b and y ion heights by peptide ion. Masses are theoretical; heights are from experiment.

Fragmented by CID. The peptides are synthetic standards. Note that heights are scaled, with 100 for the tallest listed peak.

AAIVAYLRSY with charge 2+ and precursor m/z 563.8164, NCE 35
858.520;100.00 "b8"
701.362;79.98 "y5"
772.399;71.00 "y6"
702.419;62.99 "b7"
538.298;54.00 "y4"
426.271;52.98 "b5"
269.113;49.00 "y2"
425.214;48.00 "y3"
945.552;36.01 "b9"
871.467;34.01 "y7"
492.779;33.01 "y8++"
589.334;29.00 "b6"
355.234;24.00 "b4"
528.298;20.00 "y9++"
429.763;18.99 "b8++"
256.166;18.01 "b3"
473.279;14.00 "b9++"
182.081;13.00 "y1"
436.237;6.00 "y7++"
984.551;6.00 "y8"
386.703;2.00 "y6++"
351.184;1.00 "y5++"

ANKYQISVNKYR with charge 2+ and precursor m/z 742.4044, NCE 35
766.421;100.00 "y6"
1007.563;87.99 "y8"
1170.627;72.02 "y9"
879.505;70.02 "y7"
649.864;45.00 "y10++"
477.246;27.00 "b4"
580.320;26.00 "y4"
718.388;21.00 "b6"
679.389;18.99 "y5"
585.817;16.00 "y9++"
706.886;15.00 "y11++"
338.182;9.00 "y2"
605.304;9.00 "b5"
466.277;7.00 "y3"
904.489;6.00 "b8"
1146.627;6.00 "b10"
1309.690;5.00 "b11"
314.182;4.00 "b3"
805.420;3.00 "b7"
1018.532;3.00 "b9"
1298.722;3.00 "y10"
504.285;2.00 "y8++"
573.817;2.00 "b10++"
655.349;1.00 "b11++"

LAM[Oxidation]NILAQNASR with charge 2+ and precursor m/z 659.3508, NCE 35
759.411;100.00 "y7"
646.327;50.98 "y6"
559.291;35.01 "b5"
575.290;26.00 "y5"
447.231;18.99 "y4"
567.290;16.00 "y10++"
986.538;14.00 "y9"
743.412;12.00 "b7"
672.375;11.00 "b6"
872.495;11.00 "y8"
262.151;8.00 "y2"
871.471;8.00 "b8"
446.207;7.00 "b4"
1056.551;7.00 "b10"
333.188;5.00 "y3"
602.809;4.00 "y11++"
985.514;3.00 "b9"
1143.583;3.00 "b11"
332.164;2.00 "b3"
1133.573;1.00 "y10"

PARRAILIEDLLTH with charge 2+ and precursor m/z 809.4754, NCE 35
568.333;100.00 "b10++"
1135.658;64.01 "b10"
569.329;43.99 "y10++"
483.293;34.01 "y4"
731.941;30.00 "b13++"
778.505;21.00 "b7"
681.417;20.00 "b12++"
1020.631;18.01 "b9"
624.875;16.00 "b11++"
510.819;12.00 "b9++"
598.320;10.00 "y5"
1137.651;6.00 "y10"
257.124;5.00 "y2"
725.430;5.00 "y12++"
727.362;5.00 "y6"
760.949;5.00 "y13++"
891.589;5.00 "b8"
953.530;4.00 "y8"
1462.874;4.00 "b13"
446.298;3.00 "b8++"
481.299;3.00 "b4"
552.336;3.00 "b5"
665.421;3.00 "b6"
840.446;3.00 "y7"
325.198;2.00 "b3"
370.208;2.00 "y3"
1066.614;2.00 "y9"
1248.742;2.00 "b11"
1293.753;2.00 "y11"
1361.826;2.00 "b12"
389.756;1.00 "b7++"

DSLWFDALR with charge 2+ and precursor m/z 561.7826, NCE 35
621.336;100.00 "y5"
807.415;89.01 "y6"
502.230;77.98 "b4"
474.267;42.99 "y4"
460.753;26.00 "y7++"
316.150;14.00 "b3"
649.298;12.00 "b5"
359.240;9.00 "y3"
404.211;9.00 "y6++"
920.499;9.00 "y7"
948.446;8.00 "b8"
288.203;6.00 "y2"
504.269;5.00 "y8++"
764.325;5.00 "b6"
835.362;5.00 "b7"
175.119;3.00 "y1"
203.066;2.00 "b2"

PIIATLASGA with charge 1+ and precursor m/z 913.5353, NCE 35
680.434;100.00 "b7"
767.466;82.96 "b8"
824.488;60.64 "b9"
609.397;42.55 "b6"
496.313;12.77 "b5"
395.265;10.64 "b4"
590.314;10.64 "y7"
519.277;9.58 "y6"
703.398;9.58 "y8"
324.228;6.38 "b3"
816.483;2.13 "y9"

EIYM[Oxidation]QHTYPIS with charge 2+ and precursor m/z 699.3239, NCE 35
1082.461;100.00 "b8"
646.803;84.23 "b10++"
316.187;68.41 "y3"
590.261;47.36 "b9++"
578.261;23.16 "y9++"
681.291;22.11 "b5"
1155.514;9.47 "y9"
992.451;8.42 "y8"
479.250;6.32 "y4"
717.357;5.26 "y6"
919.398;5.26 "b7"
541.734;4.21 "b8++"
845.415;4.21 "y7"
553.233;3.16 "b4"
580.298;3.16 "y5"
818.350;3.16 "b6"
243.134;2.11 "b2"
406.197;2.11 "b3"
1179.514;2.11 "b9"
496.729;1.05 "y8++"
634.803;1.05 "y10++"

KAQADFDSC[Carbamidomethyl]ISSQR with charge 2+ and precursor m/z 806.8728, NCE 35
837.388;100.00 "y7"
1099.484;85.99 "y9"
776.357;66.99 "b7"
1214.511;47.00 "y10"
1285.548;45.00 "y11"
952.415;41.99 "y8"
477.242;35.01 "y4"
742.825;31.01 "y13++"
514.262;30.00 "b5"
1136.504;24.00 "b10"
1484.643;23.00 "y13"
750.356;18.99 "y6"
590.326;15.00 "y5"
661.330;13.00 "b6"
1413.606;12.00 "y12"
390.210;9.00 "y3"
1223.536;9.00 "b11"
707.307;8.00 "y12++"
1023.420;8.00 "b9"
643.278;7.00 "y11++"
719.817;6.00 "b13++"
863.389;6.00 "b8"
399.235;5.00 "b4"
1438.627;5.00 "b13"
328.198;4.00 "b3"
303.178;3.00 "y2"
607.759;3.00 "y10++"
1310.568;3.00 "b12"
512.214;2.00 "b9++"
550.245;2.00 "y9++"
612.272;2.00 "b11++"
655.788;2.00 "b12++"
419.198;1.00 "y7++"
432.198;1.00 "b8++"
476.711;1.00 "y8++"

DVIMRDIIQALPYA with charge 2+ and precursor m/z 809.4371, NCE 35
1268.703;100.00 "b11"
350.171;45.00 "y3"
578.313;14.00 "b10++"
634.855;11.00 "b11++"
1155.619;11.00 "b10"
764.913;8.00 "b13++"
463.255;6.00 "y4"
662.351;6.00 "y6"
956.523;5.00 "b8"
1084.582;5.00 "b9"
683.382;4.00 "b12++"
542.795;2.00 "b9++"
702.389;2.00 "y12++"
730.355;2.00 "b6"
751.924;2.00 "y13++"
775.435;2.00 "y7"
843.439;2.00 "b7"
253.118;1.00 "y2"

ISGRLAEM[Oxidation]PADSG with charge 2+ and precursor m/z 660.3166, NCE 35
874.445;100.00 "b8"
446.188;75.98 "y5"
579.285;62.99 "b11++"
622.801;48.00 "b12++"
727.410;21.00 "b7"
593.224;15.00 "y6"
521.771;13.00 "b10++"
598.367;12.00 "b6"
1042.535;10.00 "b10"
527.330;5.00 "b5"
722.266;5.00 "y7"
278.098;3.00 "y3"
486.253;3.00 "b9++"
560.259;3.00 "y11++"
603.775;3.00 "y12++"
364.208;2.00 "b7++"
414.246;2.00 "b4"
793.303;2.00 "y8"
906.387;2.00 "y9"
1157.562;2.00 "b11"
1119.510;1.00 "y11"

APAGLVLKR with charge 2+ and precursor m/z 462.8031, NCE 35
427.285;100.00 "y8++"
756.509;32.01 "y7"
515.366;27.00 "y4"
685.472;27.00 "y6"
378.758;17.00 "y7++"
416.298;13.00 "y3"
410.240;9.00 "b5"
628.450;8.00 "y5"
169.097;7.00 "b2"
175.119;7.00 "y1"
509.308;5.00 "b6"
303.214;4.00 "y2"
343.240;4.00 "y6++"
622.392;4.00 "b7"
750.487;4.00 "b8"
240.134;3.00 "b3"
297.156;3.00 "b4"
853.562;2.00 "y8"
314.729;1.00 "y5++"

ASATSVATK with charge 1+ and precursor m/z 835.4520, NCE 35
319.198;100.00 "y3"
505.298;60.25 "y5"
606.346;57.81 "y6"
418.193;54.20 "b5"
677.383;45.78 "y7"
517.262;33.74 "b6"
689.346;32.52 "b8"
588.299;30.13 "b7"
331.161;14.45 "b4"
764.415;9.64 "y8"
248.160;8.44 "y2"